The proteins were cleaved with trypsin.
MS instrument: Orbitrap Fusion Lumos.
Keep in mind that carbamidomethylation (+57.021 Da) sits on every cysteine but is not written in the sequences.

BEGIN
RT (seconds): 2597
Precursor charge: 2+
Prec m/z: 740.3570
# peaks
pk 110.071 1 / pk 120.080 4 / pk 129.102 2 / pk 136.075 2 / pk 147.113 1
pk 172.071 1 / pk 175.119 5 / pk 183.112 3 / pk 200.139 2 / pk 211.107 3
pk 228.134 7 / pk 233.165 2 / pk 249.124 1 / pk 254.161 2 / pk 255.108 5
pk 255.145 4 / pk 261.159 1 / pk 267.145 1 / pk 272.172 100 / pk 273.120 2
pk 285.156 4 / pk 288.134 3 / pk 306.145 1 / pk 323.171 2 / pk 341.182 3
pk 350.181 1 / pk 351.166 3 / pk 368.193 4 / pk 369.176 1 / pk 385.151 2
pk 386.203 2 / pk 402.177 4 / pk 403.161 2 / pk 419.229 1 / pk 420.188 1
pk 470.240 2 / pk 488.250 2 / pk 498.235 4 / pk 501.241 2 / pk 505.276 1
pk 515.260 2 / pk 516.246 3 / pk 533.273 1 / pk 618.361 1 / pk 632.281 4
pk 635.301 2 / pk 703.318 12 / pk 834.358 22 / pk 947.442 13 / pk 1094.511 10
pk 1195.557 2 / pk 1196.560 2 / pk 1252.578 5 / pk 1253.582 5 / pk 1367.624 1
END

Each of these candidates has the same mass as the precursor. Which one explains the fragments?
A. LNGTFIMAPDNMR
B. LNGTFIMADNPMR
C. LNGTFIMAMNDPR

C, i.e. LNGTFIMAMNDPR. Matched b and y ions by option: 12 for A, 12 for B and 14 for C.

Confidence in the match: 0.99
Peak identities: 120.08 Imm-F, 172.07 int. NG, 175.12 y1, 200.14 a2, 211.11 b2-NH3, 228.13 b2, 233.17 int. FI-CO, 249.12 int. TF, 254.16 y2-H2O, 255.11 int. NGT-H2O, 255.15 y2-NH3, 261.16 int. FI, 267.15 b3-H2O, 272.17 y2, 273.12 int. NGT, 285.16 b3, 288.13 int. GTF-H2O, 306.15 int. GTF, 368.19 b4-H2O, 369.18 b4-NH3, 386.20 b4, 419.23 int. GTFI, 420.19 int. NGTF, 501.24 y4, 505.28 a5, 515.26 b5-H2O, 516.25 b5-NH3, 533.27 b5, 632.28 y5, 703.32 y6, 834.36 y7, 947.44 y8, 1094.51 y9, 1195.56 y10, 1196.56 y10 13C, 1252.58 y11, 1253.58 y11 13C